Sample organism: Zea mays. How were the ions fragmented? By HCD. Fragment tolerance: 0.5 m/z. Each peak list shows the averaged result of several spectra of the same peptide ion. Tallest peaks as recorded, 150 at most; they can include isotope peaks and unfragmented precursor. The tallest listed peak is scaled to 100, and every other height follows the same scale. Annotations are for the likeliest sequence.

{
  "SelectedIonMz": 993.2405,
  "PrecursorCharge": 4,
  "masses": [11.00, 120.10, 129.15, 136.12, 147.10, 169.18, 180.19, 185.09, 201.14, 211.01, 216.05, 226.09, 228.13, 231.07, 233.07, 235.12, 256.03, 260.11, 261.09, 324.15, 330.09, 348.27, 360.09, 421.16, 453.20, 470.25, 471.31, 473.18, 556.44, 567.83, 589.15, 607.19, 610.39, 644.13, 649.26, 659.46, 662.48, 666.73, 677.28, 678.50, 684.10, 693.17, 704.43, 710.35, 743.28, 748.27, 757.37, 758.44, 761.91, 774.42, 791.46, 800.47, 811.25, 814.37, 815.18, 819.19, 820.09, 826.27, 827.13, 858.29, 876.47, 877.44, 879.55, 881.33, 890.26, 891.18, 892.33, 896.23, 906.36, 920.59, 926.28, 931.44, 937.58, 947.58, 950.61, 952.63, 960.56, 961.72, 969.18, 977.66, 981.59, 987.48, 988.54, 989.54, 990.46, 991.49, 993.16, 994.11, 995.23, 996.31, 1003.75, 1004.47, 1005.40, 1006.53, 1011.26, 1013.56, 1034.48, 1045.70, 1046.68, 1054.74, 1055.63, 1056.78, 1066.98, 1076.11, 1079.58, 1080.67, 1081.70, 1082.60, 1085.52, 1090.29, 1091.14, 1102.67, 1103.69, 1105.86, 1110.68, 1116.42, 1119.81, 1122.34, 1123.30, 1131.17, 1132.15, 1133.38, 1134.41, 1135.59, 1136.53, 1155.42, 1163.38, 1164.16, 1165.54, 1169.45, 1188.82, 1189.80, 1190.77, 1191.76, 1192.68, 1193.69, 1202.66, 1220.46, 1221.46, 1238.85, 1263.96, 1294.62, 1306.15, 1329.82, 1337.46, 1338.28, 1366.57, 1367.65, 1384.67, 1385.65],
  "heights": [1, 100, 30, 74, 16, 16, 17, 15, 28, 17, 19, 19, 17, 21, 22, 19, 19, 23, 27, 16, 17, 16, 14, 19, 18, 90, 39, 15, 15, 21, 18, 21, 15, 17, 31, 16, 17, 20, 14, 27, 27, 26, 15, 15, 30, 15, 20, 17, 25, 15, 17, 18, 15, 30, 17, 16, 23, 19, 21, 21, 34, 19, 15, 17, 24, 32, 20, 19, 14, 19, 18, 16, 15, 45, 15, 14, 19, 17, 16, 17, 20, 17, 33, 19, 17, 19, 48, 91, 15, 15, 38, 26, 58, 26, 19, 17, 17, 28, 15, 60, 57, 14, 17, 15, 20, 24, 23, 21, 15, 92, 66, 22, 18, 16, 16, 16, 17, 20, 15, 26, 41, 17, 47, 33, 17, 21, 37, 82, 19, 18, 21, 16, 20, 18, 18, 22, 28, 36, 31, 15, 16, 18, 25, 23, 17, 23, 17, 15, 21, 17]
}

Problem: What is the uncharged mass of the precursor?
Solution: Take the m/z, subtract 1.00728, multiply what remains by 4, and you get 3968.933 Da.

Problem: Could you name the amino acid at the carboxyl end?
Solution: Lysine (K).

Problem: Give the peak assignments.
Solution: 120.10 F immonium; 129.15 y1-18; 136.12 Y immonium; 147.10 y1; 226.09 b2; 260.11 y2; 470.25 y4; 471.31 y4+i; 567.83 b10(2+); 607.19 y5; 649.26 b11(2+); 678.50 y6; 704.43 b6; 791.46 y7; 876.47 b8; 877.44 b8+i; 1003.75 y17(2+); 1005.40 b9; 1006.53 b9+i; 1054.74 y18(2+); 1079.58 y9; 1090.29 y19(2+); 1134.41 b10; 1135.59 b10+i; 1163.38 y20(2+); 1192.68 y10; 1220.46 y21(2+); 1329.82 y11; 1337.46 y23(2+); 1366.57 b12-18; 1367.65 b12-18+i; 1384.67 b12; 1385.65 b12+i

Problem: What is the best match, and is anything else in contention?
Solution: KPTTEFTAEEYSFLM(+15.99)ATNLESAYHLC(+57.02)QIAHPLLK [confident]

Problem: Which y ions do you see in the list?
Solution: y1, y2, y4, y5, y6, y7, y9, y10, y11, y17, y18, y19, y20, y21 and y23.

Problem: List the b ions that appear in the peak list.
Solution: b2, b6, b8, b9, b10, b11 and b12.